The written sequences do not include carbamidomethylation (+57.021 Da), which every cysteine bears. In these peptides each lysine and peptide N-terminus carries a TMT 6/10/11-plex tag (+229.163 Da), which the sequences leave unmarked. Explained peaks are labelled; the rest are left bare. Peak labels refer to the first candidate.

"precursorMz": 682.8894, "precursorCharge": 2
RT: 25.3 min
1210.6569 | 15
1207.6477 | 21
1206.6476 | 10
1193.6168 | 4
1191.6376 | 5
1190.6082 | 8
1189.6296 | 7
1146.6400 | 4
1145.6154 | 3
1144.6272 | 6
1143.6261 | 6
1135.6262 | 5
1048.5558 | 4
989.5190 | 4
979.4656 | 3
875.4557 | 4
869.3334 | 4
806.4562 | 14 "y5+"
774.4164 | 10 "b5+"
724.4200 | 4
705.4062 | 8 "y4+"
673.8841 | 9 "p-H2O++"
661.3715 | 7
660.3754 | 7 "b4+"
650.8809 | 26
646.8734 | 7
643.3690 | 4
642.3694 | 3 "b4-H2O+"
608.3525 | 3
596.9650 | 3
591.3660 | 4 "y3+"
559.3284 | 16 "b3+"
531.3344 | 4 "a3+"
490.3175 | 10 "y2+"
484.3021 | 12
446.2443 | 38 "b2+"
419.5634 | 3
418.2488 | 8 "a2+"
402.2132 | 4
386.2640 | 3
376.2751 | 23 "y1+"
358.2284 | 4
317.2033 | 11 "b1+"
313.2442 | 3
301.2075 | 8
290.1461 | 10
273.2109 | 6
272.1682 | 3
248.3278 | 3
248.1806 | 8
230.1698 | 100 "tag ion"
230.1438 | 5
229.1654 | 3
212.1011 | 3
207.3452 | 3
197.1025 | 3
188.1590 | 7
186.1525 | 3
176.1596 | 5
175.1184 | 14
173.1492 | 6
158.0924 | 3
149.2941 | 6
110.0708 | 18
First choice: SEITNTNK
Confidence in the match: 0.99
Also possible: n/a
Molecular formula: C52[13C]8H103N13[15N]2O20
Calculated monoisotopic mass: 1363.7713 Da
Share of listed intensity explained: 46%

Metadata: The study's record names Homo sapiens and Mus musculus. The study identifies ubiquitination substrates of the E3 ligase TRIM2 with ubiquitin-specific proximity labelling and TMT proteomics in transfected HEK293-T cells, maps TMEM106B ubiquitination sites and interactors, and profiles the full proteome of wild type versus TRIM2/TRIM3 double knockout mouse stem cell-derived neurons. The sample: method: TMT isobaric labelling, high pH reversed-phase fractionation, nanoLC-MS/MS DDA; fraction: fraction 10. The proteins underwent trypsin digestion. Ions fragmented via HCD.